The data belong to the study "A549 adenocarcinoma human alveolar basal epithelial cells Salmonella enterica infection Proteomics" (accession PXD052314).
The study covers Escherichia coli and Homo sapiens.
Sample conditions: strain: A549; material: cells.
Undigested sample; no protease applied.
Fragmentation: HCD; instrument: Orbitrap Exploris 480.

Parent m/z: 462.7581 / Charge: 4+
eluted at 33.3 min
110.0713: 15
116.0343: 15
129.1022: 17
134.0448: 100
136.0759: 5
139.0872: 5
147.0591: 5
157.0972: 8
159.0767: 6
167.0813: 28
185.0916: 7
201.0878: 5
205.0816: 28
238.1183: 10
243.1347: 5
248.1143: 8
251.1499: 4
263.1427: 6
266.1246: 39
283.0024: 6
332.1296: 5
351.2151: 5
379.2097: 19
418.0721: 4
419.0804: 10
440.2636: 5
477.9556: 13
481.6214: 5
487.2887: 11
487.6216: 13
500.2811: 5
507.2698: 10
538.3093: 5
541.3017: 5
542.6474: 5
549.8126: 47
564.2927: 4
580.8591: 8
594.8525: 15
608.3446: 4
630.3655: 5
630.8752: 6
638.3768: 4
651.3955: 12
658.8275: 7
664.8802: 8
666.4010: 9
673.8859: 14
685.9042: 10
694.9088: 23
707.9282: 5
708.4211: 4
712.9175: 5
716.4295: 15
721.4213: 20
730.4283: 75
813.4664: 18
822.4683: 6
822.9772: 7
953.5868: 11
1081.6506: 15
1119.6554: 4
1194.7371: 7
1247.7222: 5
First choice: GAHLQGGAKRVIISAPSAD (99%)
PTMs: none | Formula: C79H134N26O25 | Calculated monoisotopic mass: 1847.0013 Da | Precursor error: +1.1 ppm | Share of listed intensity explained: 63% | Bonds covered: 11 of 18 | Species: Homo sapiens | Measured neutral mass: 1847.003 Da | Residues the ladder does not order: G1-H3, G7-V11, P16-S17
Fragment assignments: 110.0713 -> imm H, 116.0343 -> y1-H2O, 134.0448 -> y1, 157.0972 -> int(PS-CO), 159.0767 -> int(SA), 167.0813 -> int(PS-H2O), 185.0916 -> int(PS), 205.0816 -> y2, 248.1143 -> b3-H2O, 251.1499 -> int(HL), 266.1246 -> b3, 351.2151 -> a4, 379.2097 -> b4, 487.2887 -> b15³⁺, 487.6216 -> b15³⁺+i, 507.2698 -> b5, 538.3093 -> b11²⁺, 564.2927 -> b6, 594.8525 -> b12²⁺, 651.3955 -> b13²⁺, 685.9042 -> b14-H2O²⁺, 694.9088 -> b14²⁺, 721.4213 -> b15-H2O²⁺, 730.4283 -> b15²⁺, 813.4664 -> b17-H2O²⁺, 822.4683 -> b17²⁺, 822.9772 -> b17²⁺+i